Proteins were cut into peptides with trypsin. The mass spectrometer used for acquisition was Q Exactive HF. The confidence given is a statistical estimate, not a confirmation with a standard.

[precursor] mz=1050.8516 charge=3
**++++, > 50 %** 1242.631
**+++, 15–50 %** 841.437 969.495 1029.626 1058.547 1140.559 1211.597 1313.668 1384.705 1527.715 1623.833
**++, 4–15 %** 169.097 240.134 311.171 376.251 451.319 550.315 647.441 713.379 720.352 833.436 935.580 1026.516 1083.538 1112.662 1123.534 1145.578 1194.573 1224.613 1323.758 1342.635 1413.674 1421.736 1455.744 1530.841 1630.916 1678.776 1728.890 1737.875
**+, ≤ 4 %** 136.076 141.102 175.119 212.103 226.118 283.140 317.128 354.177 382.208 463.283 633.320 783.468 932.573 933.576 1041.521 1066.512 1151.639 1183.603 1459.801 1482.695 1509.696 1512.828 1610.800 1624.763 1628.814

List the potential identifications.
(+304.21)-ASSYQQGGGAMANPAAAAPSPQLSSEIER
Posterior probability: 99%

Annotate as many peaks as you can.
136.076 Y immonium | 141.102 PA-CO internal | 169.097 PA internal | 175.119 y1 | 212.103 NP internal | 226.118 PQ internal | 240.134 PAA internal | 283.140 ANP internal | 311.171 PAAA internal | 317.128 MAN internal | 354.177 ANPA internal | 376.251 b1 | 382.208 PAAAA internal | 463.283 b2 | 550.315 b3 | 633.320 y5 | 713.379 b4 | 720.352 y6 | 833.436 y7 | 841.437 b5 | 969.495 b6 | 1026.516 b7 | 1041.521 y9-NH3 | 1058.547 y9 | 1066.512 b8-NH3 | 1083.538 b8 | 1123.534 b9-NH3 | 1140.559 b9 | 1145.578 y10 | 1183.603 a10 | 1194.573 b10-NH3 | 1211.597 b10 | 1224.613 y11-H2O | 1242.631 y11 | 1313.668 y12 | 1342.635 b11 | 1384.705 y13 | 1413.674 b12 | 1455.744 y14 | 1509.696 b13-H2O | 1527.715 b13 | 1623.833 y16 | 1624.763 b14 | 1678.776 b15-NH3 | 1737.875 y17

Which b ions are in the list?
b1, b2, b3, b4, b5, b6, b7, b8, b9, b10, b11, b12, b13 and b14.

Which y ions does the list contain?
y1, y5, y6, y7, y9, y10, y11, y12, y13, y14, y16 and y17.

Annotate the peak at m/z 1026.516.
m/z: 1026.516 | Ion: b7 | Description: the first 7 residues (ASSYQQG), charge 1+

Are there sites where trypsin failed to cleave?
Missed sites: 0.